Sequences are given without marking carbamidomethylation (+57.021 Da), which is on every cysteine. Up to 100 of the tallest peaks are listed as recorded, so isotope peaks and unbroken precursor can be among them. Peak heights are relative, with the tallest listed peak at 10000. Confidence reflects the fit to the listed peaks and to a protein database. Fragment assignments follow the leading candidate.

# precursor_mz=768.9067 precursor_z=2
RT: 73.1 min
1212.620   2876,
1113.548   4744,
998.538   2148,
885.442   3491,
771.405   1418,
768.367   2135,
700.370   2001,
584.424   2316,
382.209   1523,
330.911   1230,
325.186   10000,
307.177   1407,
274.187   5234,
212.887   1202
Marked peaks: 274.187 y2 +VR; 700.370 y6; 771.405 y7 +A; 885.442 y8 +N; 998.538 y9 +I; 1113.548 y10 +D; 1212.620 y11 +V; 325.186 b3 +GPK(ac); 307.177 b3-H2O
Putative IDs:
- GPK(ac)VDINAPDVDVR | fairly high, 90%
- (ac)-GPKVDINAPDVDVR | very low, 10%
Modifications: acetylation on K3; Calculated mass: 1535.7944 Da; Mass error: +2.9 ppm; Matched intensity: 80%; Backbone bonds with an ion: 7 of 13; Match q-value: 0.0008; Species: Homo sapiens; Precursor neutral mass: 1535.799 Da; Stretches of unproven order: G1-K3, P9-D12, V13-R14

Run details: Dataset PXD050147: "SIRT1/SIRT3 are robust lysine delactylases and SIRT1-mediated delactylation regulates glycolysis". The sample is from Homo sapiens. Recorded for this sample: strain: HepG2; material: cells; health: hepatoblastoma; genotype: wild type; extract: lysine acetylation peptide enrichment (pan anti-Kac). The peptides come from proteins digested with trypsin. Setup: Q Exactive HF, HCD.